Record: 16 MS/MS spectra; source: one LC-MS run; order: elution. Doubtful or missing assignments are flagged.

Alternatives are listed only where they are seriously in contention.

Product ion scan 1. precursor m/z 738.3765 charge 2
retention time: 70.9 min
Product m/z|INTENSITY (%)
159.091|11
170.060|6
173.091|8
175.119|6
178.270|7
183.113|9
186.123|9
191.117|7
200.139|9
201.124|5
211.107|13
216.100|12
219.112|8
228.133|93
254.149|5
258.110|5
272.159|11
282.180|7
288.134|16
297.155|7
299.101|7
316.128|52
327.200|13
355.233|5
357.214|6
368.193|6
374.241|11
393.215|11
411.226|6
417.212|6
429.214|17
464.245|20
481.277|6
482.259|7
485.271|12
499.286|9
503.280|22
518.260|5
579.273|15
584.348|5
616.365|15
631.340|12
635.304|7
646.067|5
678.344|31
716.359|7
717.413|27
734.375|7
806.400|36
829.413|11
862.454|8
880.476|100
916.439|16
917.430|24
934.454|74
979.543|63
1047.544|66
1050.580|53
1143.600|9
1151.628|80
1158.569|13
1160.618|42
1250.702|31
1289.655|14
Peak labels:
m/z 175.119: y1 +R
m/z 464.245: y4 +TST
m/z 579.273: y5 +D
m/z 678.344: y6 +V
m/z 806.400: y7 +Q
m/z 934.454: y8 +Q
m/z 1047.544: y9 +L
m/z 1160.618: y10 +L
m/z 1289.655: y11 +E
m/z 316.128: b2 +WE
m/z 429.214: b3 +L
m/z 916.439: y8-H2O
m/z 917.430: y8-NH3
m/z 1143.600: y10-NH3
m/z 288.134: a2
m/z 355.233: internal-LLQ
m/z 159.091: imm. W
ID: WELLQQVDTSTR (confidence 99%)
Organism: Homo sapiens
Order not shown by the fragments: T9-T11

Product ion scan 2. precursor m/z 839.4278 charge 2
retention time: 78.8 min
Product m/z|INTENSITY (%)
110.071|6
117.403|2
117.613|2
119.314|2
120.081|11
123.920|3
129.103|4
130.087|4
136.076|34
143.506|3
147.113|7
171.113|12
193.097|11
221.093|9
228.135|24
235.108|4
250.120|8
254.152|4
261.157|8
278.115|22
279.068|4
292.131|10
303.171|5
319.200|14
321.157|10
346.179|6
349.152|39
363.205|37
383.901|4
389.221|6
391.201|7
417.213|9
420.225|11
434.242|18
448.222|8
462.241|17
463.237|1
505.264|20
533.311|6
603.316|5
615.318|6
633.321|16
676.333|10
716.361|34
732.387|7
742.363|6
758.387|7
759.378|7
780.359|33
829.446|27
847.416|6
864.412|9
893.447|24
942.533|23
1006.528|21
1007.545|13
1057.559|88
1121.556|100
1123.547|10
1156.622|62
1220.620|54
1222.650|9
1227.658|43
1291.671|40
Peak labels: none
ID: not identified

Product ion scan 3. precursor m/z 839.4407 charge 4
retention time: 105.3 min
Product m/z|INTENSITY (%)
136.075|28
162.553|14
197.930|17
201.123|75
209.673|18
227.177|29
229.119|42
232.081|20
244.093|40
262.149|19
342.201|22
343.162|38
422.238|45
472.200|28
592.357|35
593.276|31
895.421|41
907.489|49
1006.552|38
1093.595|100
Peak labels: none
ID: no reliable match

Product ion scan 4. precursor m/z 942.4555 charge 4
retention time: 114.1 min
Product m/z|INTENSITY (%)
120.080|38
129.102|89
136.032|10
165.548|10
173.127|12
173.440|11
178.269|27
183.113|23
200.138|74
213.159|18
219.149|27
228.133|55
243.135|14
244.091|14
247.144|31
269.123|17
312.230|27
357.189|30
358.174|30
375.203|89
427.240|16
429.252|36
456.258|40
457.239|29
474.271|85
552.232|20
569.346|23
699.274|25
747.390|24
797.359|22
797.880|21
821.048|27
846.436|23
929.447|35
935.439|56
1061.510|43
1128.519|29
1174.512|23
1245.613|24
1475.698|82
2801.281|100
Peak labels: none
ID: not identified

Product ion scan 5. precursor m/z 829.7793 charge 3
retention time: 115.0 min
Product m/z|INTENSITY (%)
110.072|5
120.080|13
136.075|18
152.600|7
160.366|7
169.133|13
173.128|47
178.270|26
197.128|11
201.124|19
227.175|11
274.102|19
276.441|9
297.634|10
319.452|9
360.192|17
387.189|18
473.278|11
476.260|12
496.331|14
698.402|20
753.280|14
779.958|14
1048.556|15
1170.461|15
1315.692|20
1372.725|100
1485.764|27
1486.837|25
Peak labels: none
ID: unidentified

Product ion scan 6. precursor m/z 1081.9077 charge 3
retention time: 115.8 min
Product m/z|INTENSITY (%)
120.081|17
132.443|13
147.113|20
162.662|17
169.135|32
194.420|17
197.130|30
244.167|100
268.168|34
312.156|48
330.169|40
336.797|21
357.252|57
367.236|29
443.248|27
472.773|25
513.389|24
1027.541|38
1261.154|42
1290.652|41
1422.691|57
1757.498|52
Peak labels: none
ID: unidentified

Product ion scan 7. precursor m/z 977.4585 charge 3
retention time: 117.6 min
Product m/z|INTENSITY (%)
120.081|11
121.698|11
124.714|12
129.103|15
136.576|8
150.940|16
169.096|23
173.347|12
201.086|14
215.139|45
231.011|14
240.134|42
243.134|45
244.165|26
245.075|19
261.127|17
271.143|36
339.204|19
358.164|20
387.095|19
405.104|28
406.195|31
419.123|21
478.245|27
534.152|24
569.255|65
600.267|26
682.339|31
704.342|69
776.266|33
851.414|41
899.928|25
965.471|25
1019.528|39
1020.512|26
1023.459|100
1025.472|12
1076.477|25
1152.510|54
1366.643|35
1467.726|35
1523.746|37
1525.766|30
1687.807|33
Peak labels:
m/z 406.195: y4
m/z 569.255: y5 +Y
m/z 682.339: y6 +I
m/z 1019.528: y9 +SHL
m/z 1523.746: y14
m/z 243.134: b2 +IE
m/z 358.164: b3 +D
m/z 776.266: b6 +C(cam)EE
m/z 129.103: y1-H2O
m/z 215.139: a2
m/z 419.123: internal-C(cam)EE
m/z 534.152: internal-EDC(cam)E
ID: IEDC(cam)EEIINQYGGNYLSHLIYSGDK (confidence 90%)
Order not shown by the fragments: I1-E2, C4-E6, I7-Y11, G12-L16, S17-L19, S22-K25

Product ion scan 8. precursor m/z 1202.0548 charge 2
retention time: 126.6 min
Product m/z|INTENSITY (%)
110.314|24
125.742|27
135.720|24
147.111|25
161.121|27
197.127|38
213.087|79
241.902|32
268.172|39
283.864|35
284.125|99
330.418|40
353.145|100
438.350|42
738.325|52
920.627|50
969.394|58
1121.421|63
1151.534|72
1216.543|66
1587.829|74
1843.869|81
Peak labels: none
ID: no peptide assigned

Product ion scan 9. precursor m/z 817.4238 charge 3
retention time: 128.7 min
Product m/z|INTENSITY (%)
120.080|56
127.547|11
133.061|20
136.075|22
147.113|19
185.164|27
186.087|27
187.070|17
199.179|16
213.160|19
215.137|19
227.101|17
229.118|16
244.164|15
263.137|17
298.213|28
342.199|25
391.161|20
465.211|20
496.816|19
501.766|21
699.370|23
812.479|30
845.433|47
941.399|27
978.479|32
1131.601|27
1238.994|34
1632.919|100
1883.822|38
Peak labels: none
ID: not identified

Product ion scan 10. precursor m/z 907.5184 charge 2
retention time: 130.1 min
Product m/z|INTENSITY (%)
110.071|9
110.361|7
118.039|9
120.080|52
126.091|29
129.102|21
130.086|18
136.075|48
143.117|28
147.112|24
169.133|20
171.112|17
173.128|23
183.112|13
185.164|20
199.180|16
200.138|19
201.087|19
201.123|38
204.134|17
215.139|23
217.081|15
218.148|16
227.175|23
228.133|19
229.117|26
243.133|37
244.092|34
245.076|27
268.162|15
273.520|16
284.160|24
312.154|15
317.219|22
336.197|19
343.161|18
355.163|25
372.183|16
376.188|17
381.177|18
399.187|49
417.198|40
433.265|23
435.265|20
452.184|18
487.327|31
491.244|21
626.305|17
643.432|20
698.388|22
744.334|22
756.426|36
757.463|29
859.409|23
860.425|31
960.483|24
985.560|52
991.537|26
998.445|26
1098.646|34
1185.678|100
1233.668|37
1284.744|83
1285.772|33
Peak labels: none
ID: none found

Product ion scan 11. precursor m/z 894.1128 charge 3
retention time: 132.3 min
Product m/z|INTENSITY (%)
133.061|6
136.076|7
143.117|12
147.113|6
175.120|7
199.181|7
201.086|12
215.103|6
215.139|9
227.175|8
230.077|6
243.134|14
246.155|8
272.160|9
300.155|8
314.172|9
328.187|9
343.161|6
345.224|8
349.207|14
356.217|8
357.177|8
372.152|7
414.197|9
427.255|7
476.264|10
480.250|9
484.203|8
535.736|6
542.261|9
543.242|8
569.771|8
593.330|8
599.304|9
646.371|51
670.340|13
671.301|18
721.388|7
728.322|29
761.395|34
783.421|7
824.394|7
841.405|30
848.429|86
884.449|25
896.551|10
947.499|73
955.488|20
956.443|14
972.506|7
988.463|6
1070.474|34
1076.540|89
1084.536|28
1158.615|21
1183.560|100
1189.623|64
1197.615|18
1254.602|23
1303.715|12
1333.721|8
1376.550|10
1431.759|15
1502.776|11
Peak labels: none
ID: no confident match

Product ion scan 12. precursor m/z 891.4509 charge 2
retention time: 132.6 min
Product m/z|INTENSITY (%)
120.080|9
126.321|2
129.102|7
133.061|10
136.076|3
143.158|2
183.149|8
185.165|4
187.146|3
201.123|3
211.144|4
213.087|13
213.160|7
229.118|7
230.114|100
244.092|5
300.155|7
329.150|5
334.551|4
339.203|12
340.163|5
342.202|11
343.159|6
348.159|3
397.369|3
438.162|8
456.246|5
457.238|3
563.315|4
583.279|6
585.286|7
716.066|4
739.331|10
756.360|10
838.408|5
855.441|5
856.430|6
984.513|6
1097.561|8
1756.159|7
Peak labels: none
ID: no confident match

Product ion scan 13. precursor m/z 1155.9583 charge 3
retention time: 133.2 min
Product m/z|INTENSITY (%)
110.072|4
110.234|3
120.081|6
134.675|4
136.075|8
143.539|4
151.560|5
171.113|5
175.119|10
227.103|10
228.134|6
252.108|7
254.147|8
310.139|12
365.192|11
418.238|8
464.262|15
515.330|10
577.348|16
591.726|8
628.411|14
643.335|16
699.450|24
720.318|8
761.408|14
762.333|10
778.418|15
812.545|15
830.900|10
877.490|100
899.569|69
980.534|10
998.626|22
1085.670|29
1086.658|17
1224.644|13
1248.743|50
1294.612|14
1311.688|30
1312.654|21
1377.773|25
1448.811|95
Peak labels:
m/z 365.192: y3 +MSK
m/z 464.262: y4 +V
m/z 577.348: y5 +L
m/z 778.418: b7-H2O
m/z 120.081: imm. F
ID: VKVEDQPQWINALGDFIQAVPVRVDALVMSK (confidence 60%); else something else (confidence 40%)

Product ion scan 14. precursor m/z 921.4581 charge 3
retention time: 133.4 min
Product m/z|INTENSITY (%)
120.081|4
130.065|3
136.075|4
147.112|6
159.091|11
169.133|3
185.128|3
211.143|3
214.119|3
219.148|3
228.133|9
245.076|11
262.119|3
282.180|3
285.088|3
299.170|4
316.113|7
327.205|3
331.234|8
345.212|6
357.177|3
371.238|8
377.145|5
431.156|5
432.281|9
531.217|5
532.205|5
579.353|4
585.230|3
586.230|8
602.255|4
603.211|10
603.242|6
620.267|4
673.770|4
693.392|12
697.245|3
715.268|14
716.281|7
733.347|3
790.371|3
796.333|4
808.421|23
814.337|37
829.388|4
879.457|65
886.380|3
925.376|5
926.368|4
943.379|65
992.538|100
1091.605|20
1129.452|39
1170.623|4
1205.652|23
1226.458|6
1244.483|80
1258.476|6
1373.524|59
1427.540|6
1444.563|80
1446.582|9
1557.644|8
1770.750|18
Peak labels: none
ID: unassigned

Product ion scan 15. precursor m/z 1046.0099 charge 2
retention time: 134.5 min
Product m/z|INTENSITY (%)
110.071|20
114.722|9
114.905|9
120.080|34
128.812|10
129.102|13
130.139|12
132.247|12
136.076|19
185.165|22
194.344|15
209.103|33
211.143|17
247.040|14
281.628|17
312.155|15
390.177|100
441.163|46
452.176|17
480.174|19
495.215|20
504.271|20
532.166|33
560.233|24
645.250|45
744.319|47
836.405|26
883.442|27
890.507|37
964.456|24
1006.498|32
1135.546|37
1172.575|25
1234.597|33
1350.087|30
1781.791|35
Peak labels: none
ID: unidentified

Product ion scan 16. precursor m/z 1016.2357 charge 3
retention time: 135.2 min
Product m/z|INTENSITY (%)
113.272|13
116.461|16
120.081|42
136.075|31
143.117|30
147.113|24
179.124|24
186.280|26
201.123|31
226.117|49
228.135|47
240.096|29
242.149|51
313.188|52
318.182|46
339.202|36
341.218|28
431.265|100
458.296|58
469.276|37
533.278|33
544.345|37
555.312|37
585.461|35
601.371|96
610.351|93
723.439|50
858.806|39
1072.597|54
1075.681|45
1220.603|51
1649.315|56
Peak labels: none
ID: not identified

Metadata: Source organism: Staphylococcus aureus. The study asks how Staphylococcus aureus maintains population fitness in stationary phase after growth with excess glucose, proposing that acetate-induced protein damage triggers ClpXP-dependent cell death by degrading antioxidant capacity. Proteomes of a clpP mutant and wild type were compared in stationary phase, with three biological replicates per group. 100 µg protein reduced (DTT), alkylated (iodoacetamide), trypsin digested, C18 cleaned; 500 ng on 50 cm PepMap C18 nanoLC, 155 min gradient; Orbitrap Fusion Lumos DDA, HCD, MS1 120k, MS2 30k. Protein digestion was performed with trypsin. Spectrometer: Orbitrap Fusion Lumos.